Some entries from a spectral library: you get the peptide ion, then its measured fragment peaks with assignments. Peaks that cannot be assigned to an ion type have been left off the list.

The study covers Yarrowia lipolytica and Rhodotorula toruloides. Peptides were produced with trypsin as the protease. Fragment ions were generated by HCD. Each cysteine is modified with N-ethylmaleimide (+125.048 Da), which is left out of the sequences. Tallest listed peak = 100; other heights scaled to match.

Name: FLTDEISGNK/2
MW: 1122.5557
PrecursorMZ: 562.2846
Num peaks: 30
120.080 37 imm F
129.102 4 y1-H2O
130.086 1 y1-NH3
147.113 3 y1
187.144 1 LT-CO internal
189.086 1 TD-CO internal
215.138 2 LT internal
217.081 2 TD internal
233.165 63 a2
245.077 1 DE internal
261.160 22 b2
318.178 5 y3
346.124 2 TDE internal
362.209 3 b3
405.210 12 y4
423.201 2 y8-H2O 2+
432.206 1 y8 2+
477.241 1 b4
479.746 5 y9-H2O 2+
488.752 2 y9 2+
518.294 7 y5
553.281 17 precursor-H2O 2+
588.269 2 b5-H2O
606.274 1 b5
647.338 9 y6
762.363 17 y7
845.400 4 b8-H2O
846.390 2 y8-NH3
863.411 100 b8
976.494 9 y9
How sure: firm, 99%

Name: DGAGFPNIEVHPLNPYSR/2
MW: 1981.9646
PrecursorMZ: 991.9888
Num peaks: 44
120.080 3 imm F
175.118 4 y1
212.102 8 PN internal
244.092 3 b3
301.114 16 b4
325.187 11 PNI internal
420.188 14 a5
430.171 2 b5-H2O
448.183 12 b5
454.230 13 PNIE internal
522.267 30 y4
553.297 10 PNIEV internal
636.311 11 y5
642.256 2 b7-NH3
659.277 3 b7
662.856 2 y11 2+
690.356 11 PNIEVH internal
749.393 4 y6
755.330 3 b8-NH3
759.886 4 y13-NH3 2+
768.402 100 y13 2+
772.361 6 b8
841.933 10 y14 2+
846.447 99 y7
870.446 12 y15 2+
884.379 2 b9-NH3
901.405 6 b9
905.968 2 y16 2+
934.477 24 y17 2+
965.497 2 y8-H2O
982.984 15 precursor-H2O 2+
983.498 75 y8
1000.468 6 b10
1082.574 25 y9
1109.538 5 a11
1119.513 2 b11-H2O
1137.533 30 b11
1211.617 35 y10
1324.699 8 y11
1347.670 5 b13
1438.742 7 y12
1461.708 11 b14
1518.769 4 y13-NH3
1535.795 64 y13
How sure: firm, 99%

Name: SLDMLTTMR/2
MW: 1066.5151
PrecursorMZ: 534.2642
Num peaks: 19
173.128 71 a2
175.118 4 y1
201.122 20 b2
219.079 3 DM-CO internal
229.118 2 LD internal
247.074 2 DM internal
306.161 2 y2
316.150 27 b3
360.159 2 LDM internal
407.207 8 y3
419.197 2 a4
429.178 2 b4-H2O
447.192 4 b4
508.254 32 y4
525.261 1 precursor-H2O 2+
621.339 31 y5
752.380 24 y6
849.393 4 y7-H2O
867.405 100 y7
How sure: firm, 99%